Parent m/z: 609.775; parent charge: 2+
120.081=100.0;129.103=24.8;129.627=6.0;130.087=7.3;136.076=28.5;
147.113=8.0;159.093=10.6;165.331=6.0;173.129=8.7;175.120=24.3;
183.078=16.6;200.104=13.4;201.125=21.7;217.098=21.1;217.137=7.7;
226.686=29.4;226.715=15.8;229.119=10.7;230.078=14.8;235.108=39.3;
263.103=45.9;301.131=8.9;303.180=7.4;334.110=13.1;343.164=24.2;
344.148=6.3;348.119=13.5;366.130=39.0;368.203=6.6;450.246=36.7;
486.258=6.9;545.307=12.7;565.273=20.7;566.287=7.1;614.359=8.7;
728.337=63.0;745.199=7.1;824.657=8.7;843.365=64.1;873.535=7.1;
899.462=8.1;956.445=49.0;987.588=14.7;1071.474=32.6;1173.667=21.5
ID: FDLDYDFQR [99%]
PTMs: none
Formula: C56H75N13O18
Calculated monoisotopic mass: 1217.5353 Da
Bonds covered: 8 of 8
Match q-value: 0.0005
Protein: Heterogeneous nuclear ribonucleoproteins C1/C2 (HNRNPC, P07910)
Termini: one end was not made by the enzyme
Order taken from the database: none
Explained peaks: {"175.120": "y1 +R", "303.180": "y2 +Q", "450.246": "y3 +F", "565.273": "y4 +D", "728.337": "y5 +Y", "843.365": "y6 +D", "956.445": "y7 +L", "1071.474": "y8 +D", "263.103": "b2 +FD", "235.108": "a2", "201.125": "int(DL-CO)", "229.119": "int(DL)", "344.148": "int(DLD)", "120.081": "F immonium", "136.076": "Y immonium"}

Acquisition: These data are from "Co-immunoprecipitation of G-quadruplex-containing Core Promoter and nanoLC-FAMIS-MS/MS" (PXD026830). In terms of species, the sample is from Homo sapiens. Sample details: strain: HEK293T; material: nuclear extract; extract: pull-down with biotinylated G4-containing core promoter DNA; treatment: vehicle (DMSO). enzyme=trypsin. The mass spectrometer used was Orbitrap Exploris 480, with HCD as the fragmentation method.